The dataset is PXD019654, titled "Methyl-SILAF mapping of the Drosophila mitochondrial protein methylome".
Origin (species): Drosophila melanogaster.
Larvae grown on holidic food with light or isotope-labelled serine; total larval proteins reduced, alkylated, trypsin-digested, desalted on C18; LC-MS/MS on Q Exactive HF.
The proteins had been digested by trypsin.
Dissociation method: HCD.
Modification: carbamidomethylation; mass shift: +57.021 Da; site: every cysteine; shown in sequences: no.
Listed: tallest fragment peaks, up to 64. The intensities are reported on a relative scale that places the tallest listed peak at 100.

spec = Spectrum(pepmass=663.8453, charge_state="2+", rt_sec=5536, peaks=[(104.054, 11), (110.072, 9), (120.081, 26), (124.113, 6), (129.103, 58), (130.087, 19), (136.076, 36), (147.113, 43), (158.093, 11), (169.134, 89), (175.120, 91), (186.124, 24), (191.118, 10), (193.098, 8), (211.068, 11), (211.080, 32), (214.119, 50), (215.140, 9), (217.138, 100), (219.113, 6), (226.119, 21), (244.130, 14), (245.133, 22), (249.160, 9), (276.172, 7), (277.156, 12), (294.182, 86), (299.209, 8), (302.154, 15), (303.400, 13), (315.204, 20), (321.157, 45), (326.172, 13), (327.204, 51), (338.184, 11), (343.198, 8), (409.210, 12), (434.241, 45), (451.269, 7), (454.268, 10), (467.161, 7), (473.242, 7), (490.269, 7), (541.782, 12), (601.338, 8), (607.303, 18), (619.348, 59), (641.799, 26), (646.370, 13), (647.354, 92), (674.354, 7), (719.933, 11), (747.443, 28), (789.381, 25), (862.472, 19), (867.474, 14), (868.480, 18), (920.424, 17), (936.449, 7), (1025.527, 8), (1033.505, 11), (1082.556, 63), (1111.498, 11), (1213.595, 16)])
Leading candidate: IMGYDKPIDFK 0.99
Mods: none
Molecular formula: C62H95N13O17S
Precursor error: +5.3 ppm
Matched intensity: 46%
From protein: Transmembrane protein 70 homolog, mitochondrial (Tmem70, Q95SS8)
Position in protein: 209-219
Protein's organism: Drosophila melanogaster
Observed mass: 1325.676 Da
Order not shown by the fragments: P7-I8
Ions assigned: [(104.054, "imm(M)"), (120.081, "imm(F)"), (129.103, "y1-18"), (130.087, "y1-17"), (136.076, "imm(Y)"), (147.113, "y1"), (217.138, "a2"), (245.133, "b2"), (276.172, "y2-18"), (277.156, "y2-17"), (294.182, "y2"), (302.154, "b3"), (326.172, "internal-PID"), (409.210, "y3"), (454.268, "internal-DKPI"), (467.161, "internal-MGYD"), (473.242, "internal-PIDF"), (541.782, "y9^2+"), (601.338, "y5-18"), (607.303, "y10^2+"), (619.348, "y5"), (747.443, "y6"), (862.472, "y7"), (1025.527, "y8"), (1033.505, "b9"), (1082.556, "y9"), (1213.595, "y10")]